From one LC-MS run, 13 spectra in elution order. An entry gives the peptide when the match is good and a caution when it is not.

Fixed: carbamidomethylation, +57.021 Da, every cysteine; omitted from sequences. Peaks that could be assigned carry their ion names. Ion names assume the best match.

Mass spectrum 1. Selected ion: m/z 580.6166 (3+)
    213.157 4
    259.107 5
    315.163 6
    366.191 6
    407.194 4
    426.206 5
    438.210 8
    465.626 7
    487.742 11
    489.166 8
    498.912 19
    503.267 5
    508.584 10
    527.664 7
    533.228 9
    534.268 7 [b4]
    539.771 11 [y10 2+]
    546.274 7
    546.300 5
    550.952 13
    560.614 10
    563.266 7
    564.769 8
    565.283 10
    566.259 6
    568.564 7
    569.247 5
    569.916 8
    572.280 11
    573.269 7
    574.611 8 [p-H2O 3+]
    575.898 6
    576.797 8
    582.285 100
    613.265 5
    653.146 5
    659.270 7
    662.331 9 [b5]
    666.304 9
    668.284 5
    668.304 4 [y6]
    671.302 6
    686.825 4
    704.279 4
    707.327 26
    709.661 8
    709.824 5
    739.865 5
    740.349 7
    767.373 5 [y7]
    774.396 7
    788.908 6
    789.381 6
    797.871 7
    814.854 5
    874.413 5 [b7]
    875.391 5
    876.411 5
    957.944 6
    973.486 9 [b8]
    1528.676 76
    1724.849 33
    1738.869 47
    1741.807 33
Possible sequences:
1. YVDRQPDVVDDHPGK - 85%
PTMs: none; Molecular formula: C75H114N22O26; Calculated monoisotopic mass: 1738.8275 Da; Source protein: Uncharacterized protein LOC107774496 isoform X1 (LOC107774496, A0AC58TXY5); Residues whose order the peaks leave open: Y1-R4, P6-D7, D10-K15

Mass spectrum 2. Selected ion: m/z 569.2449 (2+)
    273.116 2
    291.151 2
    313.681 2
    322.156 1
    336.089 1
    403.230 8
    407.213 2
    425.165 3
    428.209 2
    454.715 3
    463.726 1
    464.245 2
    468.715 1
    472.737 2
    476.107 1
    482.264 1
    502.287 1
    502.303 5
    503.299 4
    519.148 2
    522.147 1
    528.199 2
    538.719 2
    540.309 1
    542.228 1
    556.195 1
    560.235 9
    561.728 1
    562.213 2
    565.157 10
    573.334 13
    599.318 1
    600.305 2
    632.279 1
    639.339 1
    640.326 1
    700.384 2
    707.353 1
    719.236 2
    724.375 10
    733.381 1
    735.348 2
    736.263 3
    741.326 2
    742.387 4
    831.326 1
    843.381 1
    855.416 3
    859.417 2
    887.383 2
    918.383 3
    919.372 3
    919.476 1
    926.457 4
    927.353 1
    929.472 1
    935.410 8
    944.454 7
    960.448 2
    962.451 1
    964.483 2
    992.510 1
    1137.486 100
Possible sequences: unassigned

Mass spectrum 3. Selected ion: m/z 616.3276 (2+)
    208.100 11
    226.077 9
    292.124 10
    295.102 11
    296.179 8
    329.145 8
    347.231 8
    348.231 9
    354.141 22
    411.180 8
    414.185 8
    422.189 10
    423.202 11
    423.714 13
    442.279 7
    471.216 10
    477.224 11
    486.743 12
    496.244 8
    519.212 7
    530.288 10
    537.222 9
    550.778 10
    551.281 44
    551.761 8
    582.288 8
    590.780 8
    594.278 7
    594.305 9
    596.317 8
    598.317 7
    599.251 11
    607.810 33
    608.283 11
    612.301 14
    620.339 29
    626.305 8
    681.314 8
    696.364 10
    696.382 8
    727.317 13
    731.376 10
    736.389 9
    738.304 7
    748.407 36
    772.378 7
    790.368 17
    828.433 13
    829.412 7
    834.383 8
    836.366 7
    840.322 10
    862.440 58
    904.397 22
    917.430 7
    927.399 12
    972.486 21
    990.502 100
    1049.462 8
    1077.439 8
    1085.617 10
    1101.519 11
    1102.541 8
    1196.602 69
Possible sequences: none found

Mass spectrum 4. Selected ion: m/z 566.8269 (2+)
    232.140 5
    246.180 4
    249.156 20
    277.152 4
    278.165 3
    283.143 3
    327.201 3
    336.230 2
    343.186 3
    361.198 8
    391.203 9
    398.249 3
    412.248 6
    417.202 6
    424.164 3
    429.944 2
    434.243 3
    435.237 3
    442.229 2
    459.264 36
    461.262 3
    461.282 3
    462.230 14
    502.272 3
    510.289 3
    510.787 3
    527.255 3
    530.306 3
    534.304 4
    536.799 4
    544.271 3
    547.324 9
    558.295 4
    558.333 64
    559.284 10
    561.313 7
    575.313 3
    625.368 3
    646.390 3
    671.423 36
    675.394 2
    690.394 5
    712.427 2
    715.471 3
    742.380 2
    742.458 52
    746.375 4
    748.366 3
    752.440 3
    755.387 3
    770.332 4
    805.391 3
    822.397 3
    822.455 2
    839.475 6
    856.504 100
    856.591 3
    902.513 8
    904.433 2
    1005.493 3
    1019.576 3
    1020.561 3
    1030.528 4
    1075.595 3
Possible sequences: no reliable match

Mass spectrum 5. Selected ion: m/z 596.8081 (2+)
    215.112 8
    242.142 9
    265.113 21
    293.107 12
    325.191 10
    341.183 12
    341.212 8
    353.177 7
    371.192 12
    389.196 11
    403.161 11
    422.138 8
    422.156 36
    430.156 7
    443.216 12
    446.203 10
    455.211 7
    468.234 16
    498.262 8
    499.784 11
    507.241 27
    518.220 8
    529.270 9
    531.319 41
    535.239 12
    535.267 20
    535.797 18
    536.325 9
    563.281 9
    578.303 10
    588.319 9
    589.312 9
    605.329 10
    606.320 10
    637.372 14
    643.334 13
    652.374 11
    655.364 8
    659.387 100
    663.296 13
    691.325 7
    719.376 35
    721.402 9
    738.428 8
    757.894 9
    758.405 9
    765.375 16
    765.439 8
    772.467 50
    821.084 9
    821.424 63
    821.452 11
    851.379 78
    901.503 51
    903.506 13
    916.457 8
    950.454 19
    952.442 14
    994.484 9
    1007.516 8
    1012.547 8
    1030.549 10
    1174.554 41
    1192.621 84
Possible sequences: none found
Part of the spectrum fits: YEELQVTVGR (2+), giving b3 (422.156), b4 (535.239), y6 (659.387), b5 (663.296), y7 (772.467), y9 (1030.549)

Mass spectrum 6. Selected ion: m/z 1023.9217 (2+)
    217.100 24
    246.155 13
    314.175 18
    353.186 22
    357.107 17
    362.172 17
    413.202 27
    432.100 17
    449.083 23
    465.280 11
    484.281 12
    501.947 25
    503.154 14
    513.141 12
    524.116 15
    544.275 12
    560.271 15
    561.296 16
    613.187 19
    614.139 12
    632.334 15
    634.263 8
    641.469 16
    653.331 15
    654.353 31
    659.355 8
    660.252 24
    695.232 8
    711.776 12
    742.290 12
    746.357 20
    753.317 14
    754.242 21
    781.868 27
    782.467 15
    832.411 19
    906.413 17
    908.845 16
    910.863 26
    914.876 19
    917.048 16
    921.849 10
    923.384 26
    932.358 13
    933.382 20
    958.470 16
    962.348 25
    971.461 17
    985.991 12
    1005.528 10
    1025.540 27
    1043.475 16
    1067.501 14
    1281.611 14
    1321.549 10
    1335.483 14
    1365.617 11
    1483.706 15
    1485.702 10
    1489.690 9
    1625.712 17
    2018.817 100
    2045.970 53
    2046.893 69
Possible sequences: none found
Part of the spectrum fits: LEAAVAQSEQQGEAALSDAR (2+), giving y2 (246.155), y5 (561.296), y6 (632.334), y8 (832.411), b15 (1483.706), y14 (1489.690)

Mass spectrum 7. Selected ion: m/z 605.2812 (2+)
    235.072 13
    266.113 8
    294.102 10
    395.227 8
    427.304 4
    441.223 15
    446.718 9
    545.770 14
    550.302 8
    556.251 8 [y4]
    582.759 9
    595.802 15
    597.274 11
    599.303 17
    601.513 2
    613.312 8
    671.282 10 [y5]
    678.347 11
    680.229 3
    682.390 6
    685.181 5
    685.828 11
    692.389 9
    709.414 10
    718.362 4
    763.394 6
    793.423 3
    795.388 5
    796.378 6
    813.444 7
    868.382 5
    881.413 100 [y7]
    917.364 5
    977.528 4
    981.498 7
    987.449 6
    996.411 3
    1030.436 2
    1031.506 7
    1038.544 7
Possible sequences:
1. NDVPLDSMYR - 65%

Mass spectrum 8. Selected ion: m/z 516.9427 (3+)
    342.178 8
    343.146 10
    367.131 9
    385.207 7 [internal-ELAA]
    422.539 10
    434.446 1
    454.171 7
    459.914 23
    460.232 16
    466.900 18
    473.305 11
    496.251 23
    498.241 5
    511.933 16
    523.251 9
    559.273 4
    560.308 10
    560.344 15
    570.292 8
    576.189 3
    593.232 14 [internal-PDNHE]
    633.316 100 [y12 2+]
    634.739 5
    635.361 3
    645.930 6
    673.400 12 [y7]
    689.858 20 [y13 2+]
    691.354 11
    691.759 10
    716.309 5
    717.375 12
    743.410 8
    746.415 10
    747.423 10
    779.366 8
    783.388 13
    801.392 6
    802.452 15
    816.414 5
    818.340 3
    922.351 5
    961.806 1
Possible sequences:
1. GLLPDNHELAATAAR - 90%
PTMs: none; Molecular formula: C66H109N21O22; Calculated monoisotopic mass: 1547.8056 Da; Residues whose order the peaks leave open: G1-L2, P4-E8, L9-R15

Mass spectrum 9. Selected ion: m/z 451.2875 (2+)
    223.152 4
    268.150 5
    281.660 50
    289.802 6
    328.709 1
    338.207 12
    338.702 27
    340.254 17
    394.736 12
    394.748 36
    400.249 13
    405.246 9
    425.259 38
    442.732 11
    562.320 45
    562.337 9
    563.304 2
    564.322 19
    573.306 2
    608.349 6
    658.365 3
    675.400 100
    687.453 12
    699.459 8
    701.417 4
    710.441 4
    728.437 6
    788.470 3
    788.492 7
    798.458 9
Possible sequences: unknown

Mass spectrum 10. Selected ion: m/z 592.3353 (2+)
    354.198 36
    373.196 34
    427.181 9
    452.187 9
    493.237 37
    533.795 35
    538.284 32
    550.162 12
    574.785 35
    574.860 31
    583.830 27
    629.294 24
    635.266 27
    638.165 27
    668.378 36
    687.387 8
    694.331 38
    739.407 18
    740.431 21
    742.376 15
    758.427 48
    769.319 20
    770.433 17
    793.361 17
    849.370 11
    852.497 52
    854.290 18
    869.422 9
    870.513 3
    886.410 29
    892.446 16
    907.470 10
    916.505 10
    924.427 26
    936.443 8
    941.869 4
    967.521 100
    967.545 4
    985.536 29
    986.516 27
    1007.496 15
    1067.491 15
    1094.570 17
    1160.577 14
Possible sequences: not identified

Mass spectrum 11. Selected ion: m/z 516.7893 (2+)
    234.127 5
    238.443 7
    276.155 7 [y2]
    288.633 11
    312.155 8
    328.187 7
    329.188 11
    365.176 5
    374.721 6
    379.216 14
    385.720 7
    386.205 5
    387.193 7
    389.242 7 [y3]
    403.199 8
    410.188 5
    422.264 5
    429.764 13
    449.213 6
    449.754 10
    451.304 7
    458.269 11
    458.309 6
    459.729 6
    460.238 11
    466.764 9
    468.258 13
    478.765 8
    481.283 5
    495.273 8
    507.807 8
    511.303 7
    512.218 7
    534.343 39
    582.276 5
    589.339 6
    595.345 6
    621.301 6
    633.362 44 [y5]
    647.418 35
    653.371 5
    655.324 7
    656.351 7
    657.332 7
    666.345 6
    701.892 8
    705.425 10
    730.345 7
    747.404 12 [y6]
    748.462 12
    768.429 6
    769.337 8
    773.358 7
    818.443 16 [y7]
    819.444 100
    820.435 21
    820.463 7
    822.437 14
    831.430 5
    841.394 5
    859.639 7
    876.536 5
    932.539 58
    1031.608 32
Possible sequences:
1. TLANPFLEK - 80%

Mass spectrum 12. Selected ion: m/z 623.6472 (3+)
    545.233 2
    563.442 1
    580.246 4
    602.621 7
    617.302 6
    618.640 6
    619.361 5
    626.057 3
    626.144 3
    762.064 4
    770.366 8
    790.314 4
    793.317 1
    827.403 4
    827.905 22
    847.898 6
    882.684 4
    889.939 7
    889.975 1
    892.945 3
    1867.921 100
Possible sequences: unidentified

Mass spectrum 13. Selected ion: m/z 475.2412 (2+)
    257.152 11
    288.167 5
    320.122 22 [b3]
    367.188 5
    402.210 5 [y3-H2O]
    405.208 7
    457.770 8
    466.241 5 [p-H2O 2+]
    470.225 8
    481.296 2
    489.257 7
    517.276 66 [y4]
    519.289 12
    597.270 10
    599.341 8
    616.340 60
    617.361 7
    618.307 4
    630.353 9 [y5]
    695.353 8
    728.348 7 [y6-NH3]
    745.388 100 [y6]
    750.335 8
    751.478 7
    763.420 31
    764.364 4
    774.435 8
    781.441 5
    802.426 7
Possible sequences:
1. GFDIPSWK - 65%

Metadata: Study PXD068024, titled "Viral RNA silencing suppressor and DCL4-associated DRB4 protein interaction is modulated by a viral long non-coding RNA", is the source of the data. The analysed material came from Nicotiana benthamiana. Sample conditions: material: leaf; treatment: TurboID-EYFP-p14 (bait); extract: streptavidin enrichment of biotinylated proteins; dose: 200 µM biotin; time: 40 h post-infiltration plus 6 h biotin; method: timsTOF Pro 2, DDA. Protein digestion was performed with trypsin.